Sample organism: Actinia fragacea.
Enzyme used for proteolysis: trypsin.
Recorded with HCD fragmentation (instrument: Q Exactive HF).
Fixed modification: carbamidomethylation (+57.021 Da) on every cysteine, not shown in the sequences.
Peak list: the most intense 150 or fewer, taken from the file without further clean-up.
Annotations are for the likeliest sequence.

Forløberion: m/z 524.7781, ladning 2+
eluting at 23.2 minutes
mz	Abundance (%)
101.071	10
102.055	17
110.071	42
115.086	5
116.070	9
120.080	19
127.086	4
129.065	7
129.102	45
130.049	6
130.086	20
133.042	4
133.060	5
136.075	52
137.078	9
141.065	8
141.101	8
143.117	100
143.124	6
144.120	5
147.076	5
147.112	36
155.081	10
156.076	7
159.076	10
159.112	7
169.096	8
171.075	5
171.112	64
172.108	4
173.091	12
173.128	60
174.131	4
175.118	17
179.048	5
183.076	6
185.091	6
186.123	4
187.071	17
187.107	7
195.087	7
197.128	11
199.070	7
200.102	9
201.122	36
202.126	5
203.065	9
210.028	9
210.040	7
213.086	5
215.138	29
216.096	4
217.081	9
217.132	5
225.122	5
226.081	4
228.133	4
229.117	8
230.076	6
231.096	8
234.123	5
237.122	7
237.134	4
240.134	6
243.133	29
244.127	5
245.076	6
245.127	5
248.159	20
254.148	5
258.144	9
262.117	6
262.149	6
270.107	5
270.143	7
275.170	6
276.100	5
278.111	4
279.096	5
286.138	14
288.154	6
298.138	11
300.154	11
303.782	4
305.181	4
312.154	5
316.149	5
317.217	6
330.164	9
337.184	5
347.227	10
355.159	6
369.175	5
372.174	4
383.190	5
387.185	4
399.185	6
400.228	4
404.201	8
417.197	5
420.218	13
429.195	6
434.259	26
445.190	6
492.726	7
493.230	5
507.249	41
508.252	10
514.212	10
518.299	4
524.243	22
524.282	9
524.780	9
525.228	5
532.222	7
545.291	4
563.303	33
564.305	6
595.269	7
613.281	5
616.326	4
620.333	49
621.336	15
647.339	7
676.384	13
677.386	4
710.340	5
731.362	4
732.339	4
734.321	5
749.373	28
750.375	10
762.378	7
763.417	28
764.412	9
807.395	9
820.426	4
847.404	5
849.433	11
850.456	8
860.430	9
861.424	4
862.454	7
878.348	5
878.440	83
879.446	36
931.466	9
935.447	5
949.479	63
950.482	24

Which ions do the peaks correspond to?
147.112,y1
248.159,y2
347.227,y3
434.259,y4
563.303,y5
676.384,y6
763.417,y7
878.440,y8
949.479,y9
171.112,b2
286.138,b3
129.102,y1-H2O
130.086,y1-NH3
545.291,y5-H2O
860.430,y8-H2O
931.466,y9-H2O
355.159,b4-H2O
143.117,a2
258.144,a3
524.780,precursor++
270.143,internal SVT-H2O
288.154,internal SVT
298.138,internal DSI-H2O
312.154,internal SIE-H2O
316.149,internal DSI
330.164,internal SIE
387.185,internal ADSI
417.197,internal SIES
445.190,internal DSIE
102.055,E immonium
144.120,a2 iso1
564.305,y5 iso1
677.386,y6 iso1
879.446,y8 iso1
950.482,y9 iso1

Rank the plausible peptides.
  VADSIESVTK, very strong

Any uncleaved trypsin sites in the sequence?
None were missed.

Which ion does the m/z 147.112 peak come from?
m/z 147.112: y1, the last residue (K), charge 1+.

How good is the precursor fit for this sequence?
Theory gives m/z 524.7797; the error is then -3.0 ppm.

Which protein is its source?
60S ribosomal protein L4-like (LOC116300912, A0A6P8IGA8, Actinia tenebrosa), residues 152 to 161.